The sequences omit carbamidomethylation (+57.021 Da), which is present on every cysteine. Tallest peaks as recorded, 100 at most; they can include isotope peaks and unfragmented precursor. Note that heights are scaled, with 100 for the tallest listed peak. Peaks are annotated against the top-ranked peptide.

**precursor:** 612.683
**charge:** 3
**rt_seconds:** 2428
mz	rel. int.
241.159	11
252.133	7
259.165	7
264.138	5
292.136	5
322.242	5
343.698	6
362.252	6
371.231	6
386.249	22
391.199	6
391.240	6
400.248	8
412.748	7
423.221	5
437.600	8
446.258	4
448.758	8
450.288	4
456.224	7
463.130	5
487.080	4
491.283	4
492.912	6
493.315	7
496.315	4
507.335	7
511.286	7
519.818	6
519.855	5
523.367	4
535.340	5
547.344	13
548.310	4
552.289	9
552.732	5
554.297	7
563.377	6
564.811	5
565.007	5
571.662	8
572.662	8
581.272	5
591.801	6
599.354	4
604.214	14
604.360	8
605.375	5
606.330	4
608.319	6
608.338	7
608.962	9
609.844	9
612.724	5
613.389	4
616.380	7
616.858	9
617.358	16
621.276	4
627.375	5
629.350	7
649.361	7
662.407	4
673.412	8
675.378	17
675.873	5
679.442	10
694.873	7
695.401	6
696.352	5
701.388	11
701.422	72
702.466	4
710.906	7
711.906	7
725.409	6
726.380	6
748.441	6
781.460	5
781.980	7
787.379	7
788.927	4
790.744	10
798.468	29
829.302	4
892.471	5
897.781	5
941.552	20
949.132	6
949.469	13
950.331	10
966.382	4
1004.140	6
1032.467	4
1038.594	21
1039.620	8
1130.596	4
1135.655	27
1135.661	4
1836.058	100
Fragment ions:
y5	616.38
y8 +PVE	941.55
y9 +P	1038.59
y10 +P	1135.66
y11^2 +P	616.86
b4	450.29
b5 +P	547.34
b6 +G	604.36
b7 +P	701.42
b8 +P	798.47
b13^2	675.38
b15^2 +VL	781.46
y3-NH3	371.23
y5-NH3	599.35
y9-NH3^2	511.29
y11-NH3^2	608.34
prec	1836.06
int PPPV	391.24
Peptide matches:
#1 HAKLPGPPPPVEEVLQK (0.90)
Modifications: none | Molecular formula: C85H138N22O23 | Monoisotopic mass: 1835.0305 Da | Matched intensity: 40% | Bonds covered: 9 of 16

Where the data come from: Organism of origin: Arabidopsis thaliana. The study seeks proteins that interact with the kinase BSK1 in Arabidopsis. Sample details: material: seedlings; time: 10 days; extract: anti-GFP immunoprecipitation. The digest was prepared with trypsin. Setup: timsTOF Pro, CID.